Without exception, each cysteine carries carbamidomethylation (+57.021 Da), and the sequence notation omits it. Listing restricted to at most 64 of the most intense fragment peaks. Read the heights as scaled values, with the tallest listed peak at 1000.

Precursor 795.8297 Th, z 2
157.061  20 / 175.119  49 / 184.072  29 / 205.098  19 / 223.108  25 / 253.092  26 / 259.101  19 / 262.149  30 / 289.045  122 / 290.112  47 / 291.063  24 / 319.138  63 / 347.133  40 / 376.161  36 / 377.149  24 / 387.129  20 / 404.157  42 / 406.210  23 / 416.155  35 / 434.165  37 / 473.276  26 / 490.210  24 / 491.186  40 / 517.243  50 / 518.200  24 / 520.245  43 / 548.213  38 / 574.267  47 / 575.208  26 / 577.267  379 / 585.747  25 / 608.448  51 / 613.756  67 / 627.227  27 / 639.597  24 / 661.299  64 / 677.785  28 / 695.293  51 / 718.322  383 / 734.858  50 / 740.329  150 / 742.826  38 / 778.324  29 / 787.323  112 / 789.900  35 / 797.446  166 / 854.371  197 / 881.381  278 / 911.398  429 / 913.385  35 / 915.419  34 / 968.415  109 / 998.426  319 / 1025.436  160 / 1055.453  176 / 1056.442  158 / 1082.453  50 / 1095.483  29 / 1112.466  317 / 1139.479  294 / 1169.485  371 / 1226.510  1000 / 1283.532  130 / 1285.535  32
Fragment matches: y1 = 175.119, y2 = 262.149, y4 = 406.210, y6 = 520.245, y7 = 577.267, y8 = 740.329, y10 = 854.371, y11 = 911.398, y12 = 998.426, y13 = 1055.453, y14 = 1112.466, y15 = 1169.485, y16 = 1226.510, y16^2 = 613.756, y17^2 = 695.293, b3-18 = 184.072, b4-18 = 347.133, b5-18 = 404.157, b7-18 = 518.200, prec-17^2 = 787.323, int GGGS = 259.101
Proposed peptides:
* GGSYGGGGSGGGYGGGSGSR	firm, 99%
PTMs: none
Matched intensity: 56%
Cleavages seen: 14 of 19
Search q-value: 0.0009
Protein's organism: Homo sapiens
Measured neutral mass: 1589.645 Da
Termini: one end was not made by the enzyme
Order taken from the database: G1-S3, S17-G18

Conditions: The sample under study is from Homo sapiens. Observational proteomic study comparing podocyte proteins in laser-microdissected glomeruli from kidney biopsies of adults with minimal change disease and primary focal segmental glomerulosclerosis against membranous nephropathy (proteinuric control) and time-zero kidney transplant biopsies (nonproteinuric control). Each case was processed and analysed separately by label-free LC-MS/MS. The sample: material: kidney glomeruli (laser-microdissected, FFPE biopsy); clinical group: primary focal segmental glomerulosclerosis. Digested with trypsin. The instrument used was Q Exactive.